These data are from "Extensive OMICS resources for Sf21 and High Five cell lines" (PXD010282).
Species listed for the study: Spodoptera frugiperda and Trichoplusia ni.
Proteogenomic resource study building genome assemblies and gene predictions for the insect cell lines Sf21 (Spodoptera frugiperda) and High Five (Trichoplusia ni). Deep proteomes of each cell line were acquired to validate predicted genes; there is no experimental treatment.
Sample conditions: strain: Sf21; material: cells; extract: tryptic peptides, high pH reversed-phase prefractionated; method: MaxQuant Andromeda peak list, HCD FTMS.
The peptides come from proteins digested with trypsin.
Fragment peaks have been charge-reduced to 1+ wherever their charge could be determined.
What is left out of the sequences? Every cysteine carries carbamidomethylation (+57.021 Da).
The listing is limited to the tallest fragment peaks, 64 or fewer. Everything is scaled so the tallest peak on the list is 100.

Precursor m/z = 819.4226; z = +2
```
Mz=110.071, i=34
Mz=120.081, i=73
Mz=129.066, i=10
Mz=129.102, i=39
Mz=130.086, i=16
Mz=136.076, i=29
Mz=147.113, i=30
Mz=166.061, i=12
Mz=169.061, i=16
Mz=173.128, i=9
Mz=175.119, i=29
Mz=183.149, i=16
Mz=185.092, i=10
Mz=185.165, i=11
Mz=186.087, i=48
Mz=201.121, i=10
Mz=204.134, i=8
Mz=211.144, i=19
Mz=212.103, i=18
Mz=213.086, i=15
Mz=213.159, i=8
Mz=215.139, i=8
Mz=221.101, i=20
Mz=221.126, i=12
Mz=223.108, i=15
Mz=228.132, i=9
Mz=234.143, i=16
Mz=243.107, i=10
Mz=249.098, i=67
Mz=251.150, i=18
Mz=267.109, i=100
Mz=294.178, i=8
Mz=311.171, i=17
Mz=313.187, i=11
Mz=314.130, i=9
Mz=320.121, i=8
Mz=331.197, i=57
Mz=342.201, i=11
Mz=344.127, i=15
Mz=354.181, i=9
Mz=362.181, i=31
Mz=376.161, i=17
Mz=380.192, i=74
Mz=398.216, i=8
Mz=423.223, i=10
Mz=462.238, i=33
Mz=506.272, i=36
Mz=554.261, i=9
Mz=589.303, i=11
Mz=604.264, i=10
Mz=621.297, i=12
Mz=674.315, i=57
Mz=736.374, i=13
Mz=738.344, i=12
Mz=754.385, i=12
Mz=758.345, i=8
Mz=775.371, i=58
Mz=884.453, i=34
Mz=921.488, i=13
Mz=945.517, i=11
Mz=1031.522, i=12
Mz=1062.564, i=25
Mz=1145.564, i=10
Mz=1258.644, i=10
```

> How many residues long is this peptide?
14 amino acid residues.

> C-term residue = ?
K = lysine.

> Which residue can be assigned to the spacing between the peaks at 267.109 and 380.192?
That is a gap of 113.083, so it matches leucine or isoleucine (L/I) (residue mass 113.084).

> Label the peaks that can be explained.
147.113 y1 | 234.143 y2 | 331.197 y3 | 462.238 y4 | 674.315 y6 | 884.453 y8 | 1031.522 y9 | 1145.564 y10 | 1258.644 y11 | 267.109 b2 | 380.192 b3 | 754.385 b6 | 129.102 y1-H2O | 130.086 y1-NH3 | 313.187 y3-H2O | 249.098 b2-H2O | 362.181 b3-H2O | 589.303 b5-H2O | 736.374 b6-H2O | 183.149 PL-CO internal | 185.092 PS internal | 211.144 PL internal | 213.086 PD internal | 228.132 LN internal | 251.150 HL internal | 344.127 PDM internal | 423.223 PLPD internal | 554.261 PLPDM internal | 110.071 imm. H | 120.081 imm. F

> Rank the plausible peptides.
EHLLNFPLPDMPSK
Certainty: firm, 99%